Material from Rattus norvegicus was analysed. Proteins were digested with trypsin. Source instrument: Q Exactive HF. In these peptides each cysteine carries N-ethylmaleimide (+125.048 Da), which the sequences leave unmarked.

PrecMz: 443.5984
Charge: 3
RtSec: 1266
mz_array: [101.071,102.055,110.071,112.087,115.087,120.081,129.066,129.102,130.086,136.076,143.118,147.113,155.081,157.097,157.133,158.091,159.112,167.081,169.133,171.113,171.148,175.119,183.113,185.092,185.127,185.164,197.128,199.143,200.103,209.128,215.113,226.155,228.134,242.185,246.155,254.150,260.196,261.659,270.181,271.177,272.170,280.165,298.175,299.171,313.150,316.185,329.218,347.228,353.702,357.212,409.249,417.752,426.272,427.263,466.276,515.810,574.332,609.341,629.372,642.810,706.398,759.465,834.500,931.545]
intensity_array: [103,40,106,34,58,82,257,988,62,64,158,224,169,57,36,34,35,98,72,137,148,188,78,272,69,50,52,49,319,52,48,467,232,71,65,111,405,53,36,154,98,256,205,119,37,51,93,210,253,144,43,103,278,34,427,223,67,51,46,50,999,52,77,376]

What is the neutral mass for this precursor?
M = (m/z − 1.00728) × 3 = 1327.773 Da.

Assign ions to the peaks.
y6 706.398
y8²⁺ 466.276
y8 931.545
b3 200.103
b2 129.066
y6²⁺ 353.702
int(GAV) 228.134
y9²⁺ 515.810
y1 175.119
a4 271.177
b4 299.171
immonium H 110.071
a2 101.071
y7²⁺ 417.752
y2 272.170
y7 834.500
y4²⁺ 261.659
y5 609.341
y12²⁺ 629.372
int(AVV) 270.181
immonium R-NH3 112.087
y1-NH3 158.091

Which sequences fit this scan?
#1 AGAVVPKPSHLPR: 99%